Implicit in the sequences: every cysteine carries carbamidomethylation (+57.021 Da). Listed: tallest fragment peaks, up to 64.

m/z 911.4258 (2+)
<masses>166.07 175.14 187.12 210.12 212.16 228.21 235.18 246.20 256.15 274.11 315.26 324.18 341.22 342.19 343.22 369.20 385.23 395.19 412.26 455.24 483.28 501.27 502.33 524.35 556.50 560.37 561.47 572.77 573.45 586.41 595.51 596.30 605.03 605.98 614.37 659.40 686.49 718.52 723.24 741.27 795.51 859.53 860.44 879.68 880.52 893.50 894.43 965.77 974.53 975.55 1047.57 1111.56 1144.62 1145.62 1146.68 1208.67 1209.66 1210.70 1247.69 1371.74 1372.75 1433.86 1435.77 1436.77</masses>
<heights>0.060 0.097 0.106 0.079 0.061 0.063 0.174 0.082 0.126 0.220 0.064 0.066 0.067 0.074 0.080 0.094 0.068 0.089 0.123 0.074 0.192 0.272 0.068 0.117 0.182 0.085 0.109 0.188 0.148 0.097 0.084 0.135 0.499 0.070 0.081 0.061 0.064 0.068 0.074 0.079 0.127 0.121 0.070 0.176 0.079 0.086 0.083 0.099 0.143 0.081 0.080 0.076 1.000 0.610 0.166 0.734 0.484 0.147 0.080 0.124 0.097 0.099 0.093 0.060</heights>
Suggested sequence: DASLGGIPHDTYAM(ox)TTR, probability 0.99
Mods: oxidation on M14
Monoisotopic mass: 1820.8363 Da
Error: +0.4 ppm
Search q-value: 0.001
Protein match: NAD-specific glutamate dehydrogenase (Tb09.160.4310, Q38EX6)
Location: 603-619
Residues the ladder does not order: D1-A2, T11-Y12, M14-T16
Peaks accounted for:
mz,ion
175.14,y1
524.35,y4
595.51,y5
859.53,y7
974.53,y8
1111.56,y9
556.50,y9²⁺
1208.67,y10
605.03,y10²⁺
1435.77,y13
718.52,y13²⁺
187.12,b2
274.11,b3
501.27,b6
614.37,b7
256.15,b3-H2O
369.20,b4-H2O
483.28,b6-H2O
596.30,b7-H2O
1047.57,b11-NH3
246.20,a3
586.41,a7
502.33,b6 13C
860.44,y7 13C
975.55,y8 13C
1209.66,y10 13C
1436.77,y13 13C

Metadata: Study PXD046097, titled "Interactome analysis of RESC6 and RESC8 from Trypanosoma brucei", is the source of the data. Taxon: Trypanosoma brucei. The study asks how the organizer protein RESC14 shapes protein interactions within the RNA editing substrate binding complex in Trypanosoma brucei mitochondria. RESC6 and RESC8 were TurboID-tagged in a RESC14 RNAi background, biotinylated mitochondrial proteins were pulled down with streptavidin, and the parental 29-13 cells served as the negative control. Recorded for this sample: strain: procyclic form 29-13; material: mitochondrial extract; extract: streptavidin pulldown of biotinylated proteins; genotype: RESC8-TurboID, RESC14 RNAi. The digestion used trypsin. Fragmentation was carried out by HCD, with Orbitrap Fusion Lumos as the instrument. Fragments were measured at unit resolution, so match them within 0.5 m/z.